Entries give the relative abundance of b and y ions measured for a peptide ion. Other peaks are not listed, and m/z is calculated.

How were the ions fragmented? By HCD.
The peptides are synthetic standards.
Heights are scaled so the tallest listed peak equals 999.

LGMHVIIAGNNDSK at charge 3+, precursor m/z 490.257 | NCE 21
147.113 : 99 [y1]
171.113 : 108 [b2]
234.145 : 69 [y2]
317.643 : 87 [y6(2+)]
326.186 : 174 [b6(2+)]
353.162 : 417 [y7(2+)]
382.728 : 212 [b7(2+)]
409.704 : 150 [y8(2+)]
418.247 : 149 [b8(2+)]
463.215 : 91 [y4]
538.281 : 188 [b5]
577.258 : 208 [y5]
634.279 : 801 [y6]
651.365 : 912 [b6]
678.340 : 378 [y13(2+)]
705.316 : 999 [y7]
764.449 : 354 [b7]
818.400 : 220 [y8]
835.486 : 85 [b8]
892.507 : 56 [b9]

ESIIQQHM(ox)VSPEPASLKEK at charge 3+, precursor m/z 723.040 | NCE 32
147.113 : 97 [y1]
217.082 : 193 [b2]
276.155 : 70 [y2]
330.166 : 148 [b3]
386.732 : 240 [y7(2+)]
404.250 : 148 [y3]
443.250 : 37 [b4]
492.234 : 29 [b8(2+)]
499.779 : 51 [y9(2+)]
517.334 : 83 [y4]
543.295 : 38 [y10(2+)]
604.366 : 184 [y5]
675.404 : 110 [y6]
734.877 : 52 [y13(2+)]
772.456 : 999 [y7]
836.426 : 49 [b7]
862.935 : 35 [y15(2+)]
901.499 : 76 [y8]
919.477 : 151 [y16(2+)]
976.019 : 43 [y17(2+)]
983.461 : 34 [b8]
998.552 : 659 [y9]
1019.536 : 25 [y18(2+)]
1082.530 : 52 [b9]
1085.584 : 225 [y10]
1169.562 : 52 [b10]
1184.652 : 80 [y11]
1331.688 : 49 [y12]
1395.657 : 20 [b12]

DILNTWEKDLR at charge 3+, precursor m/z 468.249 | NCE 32
175.119 : 86 [y1]
229.118 : 181 [b2]
266.166 : 6 [y4(2+)]
288.203 : 999 [y2]
330.687 : 6 [y5(2+)]
342.202 : 4 [b3]
403.230 : 84 [y3]
423.727 : 93 [y6(2+)]
474.251 : 186 [y7(2+)]
531.272 : 191 [y8(2+)]
557.293 : 4 [b5]
587.814 : 406 [y9(2+)]
660.367 : 245 [y5]
846.447 : 245 [y6]
947.495 : 191 [y7]
1000.510 : 9 [b8]
1061.537 : 41 [y8]

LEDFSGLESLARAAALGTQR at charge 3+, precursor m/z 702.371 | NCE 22
243.134 : 409 [b2]
358.161 : 152 [b3]
461.247 : 93 [y4]
505.229 : 52 [b4]
564.336 : 49 [y11(2+)]
574.331 : 60 [y5]
607.852 : 72 [y12(2+)]
659.836 : 43 [b12(2+)]
672.373 : 156 [y13(2+)]
728.915 : 68 [y14(2+)]
730.873 : 55 [b14(2+)]
757.426 : 283 [y15(2+)]
766.391 : 90 [b15(2+)]
800.942 : 437 [y16(2+)]
822.933 : 38 [b16(2+)]
874.476 : 213 [y17(2+)]
931.990 : 999 [y18(2+)]
996.511 : 135 [y19(2+)]

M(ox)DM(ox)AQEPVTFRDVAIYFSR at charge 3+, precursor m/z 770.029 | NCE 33
175.119 : 62 [y1]
262.151 : 13 [y2]
263.070 : 185 [b2]
409.219 : 25 [y3]
410.105 : 171 [b3]
481.142 : 46 [b4]
563.804 : 17 [y9(2+)]
572.283 : 53 [y4]
609.201 : 25 [b5]
637.338 : 51 [y10(2+)]
685.367 : 36 [y5]
687.862 : 109 [y11(2+)]
737.396 : 38 [y12(2+)]
738.243 : 17 [b6]
756.404 : 59 [y6]
785.922 : 999 [y13(2+)]
850.444 : 385 [y14(2+)]
855.472 : 75 [y7]
914.473 : 386 [y15(2+)]
949.992 : 518 [y16(2+)]
970.499 : 47 [y8]
1023.509 : 59 [y17(2+)]
1081.023 : 31 [y18(2+)]

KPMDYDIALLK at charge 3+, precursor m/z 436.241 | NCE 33
147.113 : 639 [y1]
179.101 : 9 [b3(2+)]
187.144 : 13 [y3(2+)]
222.663 : 18 [y4(2+)]
226.155 : 132 [b2]
236.615 : 13 [b4(2+)]
260.197 : 645 [y2]
279.205 : 23 [y5(2+)]
357.195 : 131 [b3]
373.281 : 357 [y3]
375.660 : 21 [b6(2+)]
444.318 : 999 [y4]
472.222 : 499 [b4]
557.402 : 245 [y5]
635.286 : 303 [b5]
672.429 : 108 [y6]
750.313 : 943 [b6]
863.397 : 121 [b7]
934.434 : 25 [b8]

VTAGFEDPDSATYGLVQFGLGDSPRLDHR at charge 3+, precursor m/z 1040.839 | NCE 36
175.119 : 320 [y1]
201.123 : 109 [b2]
312.178 : 999 [y2]
329.182 : 50 [b4]
440.741 : 37 [y7(2+)]
540.289 : 25 [y4]
685.352 : 28 [y12(2+)]
749.381 : 18 [y13(2+)]
793.443 : 19 [y6]
880.475 : 145 [y7]
883.968 : 34 [y16(2+)]
965.500 : 29 [y17(2+)]
1016.024 : 25 [y18(2+)]
1095.059 : 71 [y20(2+)]
1152.572 : 18 [y21(2+)]
1201.098 : 109 [y22(2+)]
1497.756 : 22 [y13]

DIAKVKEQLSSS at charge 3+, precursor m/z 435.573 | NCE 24
106.050 : 999 [y1]
193.082 : 331 [y2]
229.118 : 568 [b2]
280.114 : 26 [y3]
300.155 : 168 [b3]
428.250 : 64 [b4]
456.761 : 80 [b8(2+)]
503.282 : 42 [y9(2+)]
513.303 : 133 [b9(2+)]
527.319 : 79 [b5]
538.801 : 515 [y10(2+)]
556.819 : 290 [b10(2+)]
600.335 : 463 [b11(2+)]

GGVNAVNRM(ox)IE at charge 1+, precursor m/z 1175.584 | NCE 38
214.119 : 479 [b3]
261.145 : 70 [y2]
328.162 : 221 [b4]
399.199 : 999 [b5]
498.267 : 306 [b6]
612.310 : 93 [b7]
768.411 : 752 [b8]

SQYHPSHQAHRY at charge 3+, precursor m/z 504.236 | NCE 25
182.081 : 20 [y1]
216.098 : 419 [b2]
337.672 : 48 [y5(2+)]
338.182 : 50 [y2]
379.161 : 74 [b3]
406.202 : 40 [y6(2+)]
419.186 : 45 [b7(2+)]
449.718 : 24 [y7(2+)]
475.241 : 133 [y3]
483.215 : 152 [b8(2+)]
498.244 : 877 [y8(2+)]
516.220 : 121 [b4]
518.733 : 68 [b9(2+)]
546.278 : 230 [y4]
566.773 : 428 [y9(2+)]
648.305 : 999 [y10(2+)]
674.337 : 149 [y5]
837.364 : 57 [b7]
898.428 : 35 [y7]
995.481 : 212 [y8]

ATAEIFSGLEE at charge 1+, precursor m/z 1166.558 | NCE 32
173.092 : 154 [b2]
244.129 : 69 [b3]
277.103 : 95 [y2]
373.172 : 999 [b4]
447.209 : 63 [y4]
486.256 : 482 [b5]
534.241 : 248 [y5]
633.324 : 126 [b6]
681.309 : 178 [y6]
720.356 : 70 [b7]
777.378 : 175 [b8]
890.462 : 85 [b9]

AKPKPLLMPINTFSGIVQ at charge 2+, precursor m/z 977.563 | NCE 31
147.076 : 752 [y1]
200.139 : 203 [b2]
246.145 : 999 [y2]
297.192 : 30 [b3]
359.229 : 15 [y3]
416.250 : 42 [y4]
425.287 : 68 [b4]
488.804 : 20 [b9(2+)]
503.282 : 52 [y5]
602.368 : 75 [b11(2+)]
635.424 : 51 [b6]
650.351 : 22 [y6]
652.892 : 194 [b12(2+)]
726.426 : 90 [b13(2+)]
748.508 : 169 [b7]
769.942 : 70 [b14(2+)]
798.453 : 331 [b15(2+)]
854.995 : 210 [b16(2+)]
877.997 : 26 [y16(2+)]
879.548 : 517 [b8]
904.529 : 66 [b17(2+)]
976.601 : 30 [b9]
1075.578 : 42 [y10]
1089.685 : 144 [b10]
1203.728 : 108 [b11]
1206.619 : 11 [y11]
1304.776 : 79 [b12]
1451.844 : 87 [b13]
1529.840 : 11 [y14]
1538.876 : 53 [b14]
1595.898 : 98 [b15]
1708.982 : 112 [b16]
1808.050 : 20 [b17]